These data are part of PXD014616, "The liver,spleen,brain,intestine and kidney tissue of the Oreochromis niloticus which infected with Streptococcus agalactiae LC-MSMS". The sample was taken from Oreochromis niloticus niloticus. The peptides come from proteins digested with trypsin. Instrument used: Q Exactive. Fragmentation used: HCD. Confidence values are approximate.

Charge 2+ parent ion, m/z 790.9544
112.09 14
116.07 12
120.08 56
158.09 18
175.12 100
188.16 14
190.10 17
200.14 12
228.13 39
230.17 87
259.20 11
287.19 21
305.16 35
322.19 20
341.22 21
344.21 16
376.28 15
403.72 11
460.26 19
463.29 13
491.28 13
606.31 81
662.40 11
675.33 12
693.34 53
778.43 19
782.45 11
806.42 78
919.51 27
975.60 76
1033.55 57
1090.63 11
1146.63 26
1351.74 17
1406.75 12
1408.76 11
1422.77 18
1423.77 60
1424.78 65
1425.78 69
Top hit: [TMT6plex]-GGFDSIINLIFR (99%)
Monoisotopic mass: 1579.8925 Da
Explained intensity: 73%
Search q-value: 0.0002
Protein match: NADH-cytochrome b5 reductase (SYT10, A0A669EFW9)
Protein's organism: Oreochromis niloticus
Order taken from the database: none
Fragment assignments:
- y1, 175.12
- tag ion, 230.17
- b4, 606.31
- b6, 806.42
- y8, 975.60
- b8, 1033.55
- Imm-F, 120.08
- b5, 693.34
- IN internal, 228.13
- y2-17, 305.16
- b7, 919.51
- b9, 1146.63
- IIN internal, 341.22
- b1, 287.19
- y2, 322.19
- a6, 778.43
- y1-17, 158.09
- b2, 344.21
- Imm-R-17, 112.09
- a3, 463.29
- b3, 491.28
- b5-18, 675.33
- IN-28 internal, 200.14
- prec-17^2, 782.45
- a1, 259.20
- y5, 662.40
- y9, 1090.63